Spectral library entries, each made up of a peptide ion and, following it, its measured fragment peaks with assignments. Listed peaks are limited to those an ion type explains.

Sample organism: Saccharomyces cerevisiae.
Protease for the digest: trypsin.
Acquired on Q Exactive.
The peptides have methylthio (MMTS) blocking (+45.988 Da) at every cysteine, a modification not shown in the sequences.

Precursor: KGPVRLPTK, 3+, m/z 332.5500
70.066 134 imm. P
84.081 999 imm. K-17
86.097 32 imm. L/I
101.108 16 a(1)
129.102 244 y(1)-18
130.086 135 y(1)-17
147.112 128 y(1)
169.097 27 b(2)-17
261.164 16 b(5)-17(2+)
317.704 34 b(6)-17(2+)
326.873 45 parent-17(3+)
345.213 38 y(3)
405.763 62 y(7)(2+)
410.249 29 int(GPVR)
416.758 10 b(8)-17(2+)
425.267 49 b(8)(2+)
434.273 212 y(8)(2+)
614.397 23 y(5)
664.417 15 int(PVRLPT)
713.466 26 y(6)
Reliability: 99%